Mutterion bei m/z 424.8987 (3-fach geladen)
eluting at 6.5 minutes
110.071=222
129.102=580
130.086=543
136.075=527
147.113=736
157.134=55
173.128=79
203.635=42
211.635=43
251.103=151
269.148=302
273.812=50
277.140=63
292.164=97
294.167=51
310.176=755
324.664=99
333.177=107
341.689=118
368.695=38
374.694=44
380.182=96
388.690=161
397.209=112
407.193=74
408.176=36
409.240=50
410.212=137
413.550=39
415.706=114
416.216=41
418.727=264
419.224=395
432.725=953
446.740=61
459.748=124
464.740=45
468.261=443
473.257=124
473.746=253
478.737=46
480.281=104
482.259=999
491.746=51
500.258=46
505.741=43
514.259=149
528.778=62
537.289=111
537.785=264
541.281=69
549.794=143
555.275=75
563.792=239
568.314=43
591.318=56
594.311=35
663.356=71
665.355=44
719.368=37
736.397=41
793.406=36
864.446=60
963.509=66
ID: HRKDQQAVYK [0.99]
Mods: none
Formula: C55H89N19O16
Precursor mass error: +0.6 ppm
Bond coverage: 9 of 9
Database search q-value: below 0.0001
Protein match: Ribonuclease G (Amuc_0541, B2UP09)
Species: Akkermansia muciniphila
Fragment matches:
110.071: Imm-H
129.102: y1-H2O
130.086: y1-NH3
136.075: Imm-Y
147.113: y1
211.635: b3++
269.148: b4++
277.140: b2-NH3
292.164: y2-H2O
294.167: b2
310.176: y2
324.664: b5-NH3++
333.177: b5++
388.690: b6-NH3++
397.209: b6++
409.240: y3
419.224: precursor-NH3+++
432.725: b7++
473.257: b8-H2O++
473.746: b8-NH3++
480.281: y4
482.259: b8++
537.289: b4
555.275: b9-NH3++
563.792: b9++
568.314: y9++
591.318: y5-NH3
719.368: y6-NH3
736.397: y6
793.406: b6
864.446: b7
963.509: b8

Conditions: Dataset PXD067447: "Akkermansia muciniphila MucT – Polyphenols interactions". Origin (species): Akkermansia muciniphila ATCC BAA-835. Recorded for this sample: strain: MucT (ATCC BAA-835); material: cells; medium: basal medium; treatment: vehicle control; time: 21 h. The digest was prepared with trypsin. The fragmentation method was HCD, and the measurements were made on Orbitrap Exploris 480.